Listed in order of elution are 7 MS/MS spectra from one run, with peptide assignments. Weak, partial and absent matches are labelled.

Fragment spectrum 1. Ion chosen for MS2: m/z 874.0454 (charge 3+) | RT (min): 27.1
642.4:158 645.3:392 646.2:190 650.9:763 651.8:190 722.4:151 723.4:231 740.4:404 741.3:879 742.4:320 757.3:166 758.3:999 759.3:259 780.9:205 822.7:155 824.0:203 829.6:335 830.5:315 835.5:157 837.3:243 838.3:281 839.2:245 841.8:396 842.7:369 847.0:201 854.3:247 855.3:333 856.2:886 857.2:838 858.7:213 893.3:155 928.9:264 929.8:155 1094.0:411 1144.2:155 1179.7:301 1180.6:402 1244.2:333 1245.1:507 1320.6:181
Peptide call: unassigned

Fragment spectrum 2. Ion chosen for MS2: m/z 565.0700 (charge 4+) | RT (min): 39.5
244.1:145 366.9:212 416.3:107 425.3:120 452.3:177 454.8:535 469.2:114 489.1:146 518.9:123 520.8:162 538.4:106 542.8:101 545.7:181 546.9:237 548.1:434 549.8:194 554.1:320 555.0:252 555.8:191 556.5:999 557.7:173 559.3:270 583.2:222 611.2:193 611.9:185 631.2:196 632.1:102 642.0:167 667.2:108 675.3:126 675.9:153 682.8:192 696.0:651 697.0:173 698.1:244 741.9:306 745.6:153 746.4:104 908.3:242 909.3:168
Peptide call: SRPKPTTVGALLKPLN(deam)SEYGK
P(correct): 0.95
Annotation:
- b2, 244.1
- y3, 366.9
- y8^2, 454.8
- b4, 469.2
- y9^2, 518.9
- b15^3, 520.8
- b11-18^2, 545.7
- b5-18, 548.1
- y5, 583.2
- b12^2, 611.2
- b6 or y12^2, 667.2
- b13^2, 675.3
- y13^2, 696.0
- y6, 698.1
- y14^2, 745.6
- y8, 908.3
- y8+i, 909.3

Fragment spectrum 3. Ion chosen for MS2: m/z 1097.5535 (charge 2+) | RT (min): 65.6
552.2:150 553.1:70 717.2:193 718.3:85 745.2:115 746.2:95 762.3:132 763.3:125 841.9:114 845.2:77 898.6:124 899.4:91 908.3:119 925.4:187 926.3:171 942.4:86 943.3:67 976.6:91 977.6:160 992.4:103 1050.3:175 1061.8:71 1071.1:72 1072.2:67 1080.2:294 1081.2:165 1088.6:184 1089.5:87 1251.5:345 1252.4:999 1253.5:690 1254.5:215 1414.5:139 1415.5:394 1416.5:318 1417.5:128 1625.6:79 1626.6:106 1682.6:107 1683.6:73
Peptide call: QIGVNGPIYPYFQQGQ(deam)LDR
P(correct): 0.45
Alternatives: QIGVNGPIYPYFQQ(deam)GQLDR 0.40; QIGVNGPIYPYFQ(deam)QGQLDR 0.05
The doubt is over which residue is modified.
Annotation (best match):
- b6-17, 552.2
- b6-17+i, 553.1
- y6, 717.2
- y6+i, 718.3
- b8-17, 762.3
- y14^2, 841.9
- y7, 845.2
- b9-17, 925.4
- b9, 942.4
- y8, 992.4
- prec-18^2, 1088.6
- y10, 1252.4
- y10+i, 1253.5
- y11, 1415.5
- y11+i, 1416.5
- y13, 1625.6
- y14, 1682.6
- y14+i, 1683.6

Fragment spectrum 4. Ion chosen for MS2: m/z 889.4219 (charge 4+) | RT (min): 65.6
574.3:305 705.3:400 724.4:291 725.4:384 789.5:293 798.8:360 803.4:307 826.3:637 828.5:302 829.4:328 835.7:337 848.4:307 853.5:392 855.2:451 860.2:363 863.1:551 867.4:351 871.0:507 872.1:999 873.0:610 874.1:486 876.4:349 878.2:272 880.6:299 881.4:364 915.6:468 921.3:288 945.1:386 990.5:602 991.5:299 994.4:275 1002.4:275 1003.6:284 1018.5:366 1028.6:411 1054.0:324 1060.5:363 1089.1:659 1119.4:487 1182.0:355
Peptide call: HRPSSSFN(deam)TTFWTTNSGAPVWNNTSAMTIGQR
P(correct): 0.25
Alternatives: HRPSSSFNTTFWTTN(deam)SGAPVWNNTSAMTIGQR 0.25; HRPSSSFNTTFWTTNSGAPVWNNTSAMTIGQR with an M+1 precursor 0.10; HRPSSSFNTTFWTTNSGAPVWN(deam)NTSAMTIGQR 0.05
Annotation (best match):
- y5, 574.3
- y6, 705.3
- b12^2, 725.4
- b14^2 or b22^3, 826.3
- b20^2, 1089.1
- b21^2, 1182.0

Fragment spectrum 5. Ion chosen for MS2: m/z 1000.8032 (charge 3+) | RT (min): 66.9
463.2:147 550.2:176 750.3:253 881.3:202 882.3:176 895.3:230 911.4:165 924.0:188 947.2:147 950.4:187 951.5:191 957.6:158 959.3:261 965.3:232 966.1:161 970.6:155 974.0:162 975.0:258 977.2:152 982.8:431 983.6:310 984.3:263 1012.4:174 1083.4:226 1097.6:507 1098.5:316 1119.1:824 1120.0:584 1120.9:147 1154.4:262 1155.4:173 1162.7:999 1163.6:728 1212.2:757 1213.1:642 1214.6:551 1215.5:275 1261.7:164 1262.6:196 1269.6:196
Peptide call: IKDTPQDC(cam)QVMSNSQLAAMMSLSGMQK with an M+1 precursor
P(correct): 0.50
Alternatives: IKDTPQDC(cam)QVMSN(deam)SQLAAMMSLSGMQK 0.20; IKDTPQDC(cam)Q(deam)VMSNSQLAAMMSLSGMQK 0.05; IKDTPQDC(cam)QVMSNSQ(deam)LAAMMSLSGMQK 0.05
Either deamidation, or the instrument picked a heavier isotope.
Annotation (best match):
- y4, 463.2
- y5, 550.2
- y7, 750.3
- y8, 881.3
- y18^2, 957.6
- b17^2, 959.3
- y9, 1012.4
- y10, 1083.4
- y11, 1154.4
- y11+i, 1155.4
- y23-18^2, 1262.6

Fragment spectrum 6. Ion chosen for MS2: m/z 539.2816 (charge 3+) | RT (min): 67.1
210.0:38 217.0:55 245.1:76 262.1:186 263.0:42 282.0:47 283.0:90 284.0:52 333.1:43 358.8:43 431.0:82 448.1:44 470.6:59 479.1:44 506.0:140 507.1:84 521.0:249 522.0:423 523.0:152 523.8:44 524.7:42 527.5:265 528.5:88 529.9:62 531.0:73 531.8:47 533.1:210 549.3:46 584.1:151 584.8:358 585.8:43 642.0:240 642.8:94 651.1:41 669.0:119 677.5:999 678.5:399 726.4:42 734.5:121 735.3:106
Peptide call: FNADGGFHLLDALPK with an M+1 precursor
P(correct): 0.60
Annotation:
- b2-17, 245.1
- b2, 262.1
- b3, 333.1
- b4, 448.1
- y9^2, 527.5
- prec-18^3, 533.1
- y11^2, 584.8
- y12^2, 642.0
- y13^2, 677.5
- y14^2, 734.5

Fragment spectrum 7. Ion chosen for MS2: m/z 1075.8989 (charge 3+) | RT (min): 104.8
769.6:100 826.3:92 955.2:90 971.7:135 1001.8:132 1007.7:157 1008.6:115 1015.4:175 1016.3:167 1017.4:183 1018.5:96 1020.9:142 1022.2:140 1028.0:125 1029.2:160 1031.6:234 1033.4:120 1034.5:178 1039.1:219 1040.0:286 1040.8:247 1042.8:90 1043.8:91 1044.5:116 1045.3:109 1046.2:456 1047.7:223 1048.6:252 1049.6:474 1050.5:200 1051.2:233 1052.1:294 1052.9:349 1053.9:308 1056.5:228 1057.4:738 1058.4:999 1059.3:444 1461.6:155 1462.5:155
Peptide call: no reliable match

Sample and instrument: enzyme=trypsin. These are CID spectra. Expect fragment mass errors of up to 0.5 m/z.